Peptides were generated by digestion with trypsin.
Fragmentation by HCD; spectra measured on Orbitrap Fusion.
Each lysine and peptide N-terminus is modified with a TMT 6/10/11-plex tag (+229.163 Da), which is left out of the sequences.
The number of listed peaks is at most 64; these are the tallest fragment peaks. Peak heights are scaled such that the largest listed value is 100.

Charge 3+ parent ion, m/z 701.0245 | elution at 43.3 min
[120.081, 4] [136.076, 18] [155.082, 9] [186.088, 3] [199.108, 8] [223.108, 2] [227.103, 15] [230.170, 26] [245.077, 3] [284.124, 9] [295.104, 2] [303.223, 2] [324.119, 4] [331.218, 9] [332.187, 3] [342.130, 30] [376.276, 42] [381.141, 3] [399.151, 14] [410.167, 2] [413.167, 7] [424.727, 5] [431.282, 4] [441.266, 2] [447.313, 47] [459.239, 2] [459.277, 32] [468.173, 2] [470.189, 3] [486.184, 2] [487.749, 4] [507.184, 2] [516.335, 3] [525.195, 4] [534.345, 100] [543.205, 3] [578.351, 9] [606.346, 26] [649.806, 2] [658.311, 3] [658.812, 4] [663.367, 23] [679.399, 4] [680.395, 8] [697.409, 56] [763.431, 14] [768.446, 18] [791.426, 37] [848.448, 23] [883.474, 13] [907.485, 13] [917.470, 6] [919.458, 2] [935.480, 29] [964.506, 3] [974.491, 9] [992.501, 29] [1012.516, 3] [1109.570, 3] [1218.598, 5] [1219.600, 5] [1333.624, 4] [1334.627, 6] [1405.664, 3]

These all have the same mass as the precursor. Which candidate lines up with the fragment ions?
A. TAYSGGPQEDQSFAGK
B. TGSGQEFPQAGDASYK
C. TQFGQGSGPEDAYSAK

(C)

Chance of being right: 99%
Peaks accounted for:
y3 534.345
y4 697.409
y2 447.313
y1 376.276
b5 791.426
b2 459.277
internal-PED 342.130
b8 992.501
b7 935.480
whole tag 230.170
b3 606.346
b4 663.367
b6 848.448
immonium Y 136.076
y5 768.446
internal-PE 227.103
internal-GPED 399.151
a5 763.431
a7 907.485
y6 883.474
a3 578.351
internal-GP 155.082
b1 331.218
internal-GPE 284.124
b8-H2O 974.491
internal-PE-CO 199.108
internal-PEDA 413.167
b7-H2O 917.470
b11 13C 1334.627
b10 13C 1219.600
b10 1218.598
immonium F 120.081
b11 1333.624
internal-PED-H2O 324.119
y4-H2O 679.399
a2 431.282
y3-H2O 516.335
a8 964.506
internal-GQ 186.088
y7 1012.516
internal-ED 245.077
y8 1109.570
b2-H2O 441.266
a1 303.223